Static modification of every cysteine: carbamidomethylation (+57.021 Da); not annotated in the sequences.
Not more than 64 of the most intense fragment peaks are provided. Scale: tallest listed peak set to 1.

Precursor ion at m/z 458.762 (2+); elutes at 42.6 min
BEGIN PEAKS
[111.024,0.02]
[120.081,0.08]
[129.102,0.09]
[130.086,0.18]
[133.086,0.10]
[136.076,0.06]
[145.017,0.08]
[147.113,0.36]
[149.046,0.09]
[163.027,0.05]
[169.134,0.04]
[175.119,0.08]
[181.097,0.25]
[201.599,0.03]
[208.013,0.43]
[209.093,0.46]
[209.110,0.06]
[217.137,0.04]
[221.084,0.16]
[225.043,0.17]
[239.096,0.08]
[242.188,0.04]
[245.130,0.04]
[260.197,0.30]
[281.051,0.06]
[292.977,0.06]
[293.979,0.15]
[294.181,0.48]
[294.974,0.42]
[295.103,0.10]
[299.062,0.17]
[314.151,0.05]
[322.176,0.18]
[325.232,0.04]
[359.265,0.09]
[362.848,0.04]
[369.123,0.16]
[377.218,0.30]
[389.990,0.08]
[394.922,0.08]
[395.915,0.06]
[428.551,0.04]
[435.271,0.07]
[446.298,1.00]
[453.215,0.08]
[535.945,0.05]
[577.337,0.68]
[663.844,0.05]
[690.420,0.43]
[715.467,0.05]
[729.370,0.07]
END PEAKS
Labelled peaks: y1 +K at 147.113, y2 +L at 260.197, y3 +V at 359.265, y4 +S at 446.298, y5 +M at 577.337, y6 +L at 690.420, y1-H2O at 129.102, y1-NH3 at 130.086, y2-H2O at 242.188, b2-H2O at 209.093, b3-H2O at 322.176, b4-H2O at 453.215, internal LM-CO at 217.137, internal LM at 245.130
Peptide: EPLMSVLK
Match probability: 0.99
Formula: C41H73N9O12S
Calculated mass: 915.5099 Da
Cleavages seen: 6 of 7
Source protein: Serine/threonine-protein kinase ATR (ATR, Q13535)
Residues: 2548-2555
Organism: Homo sapiens
Stretches of unproven order: E1-P2

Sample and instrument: This one is from Homo sapiens. Digestion of the proteins employed trypsin. The fragments were produced by HCD.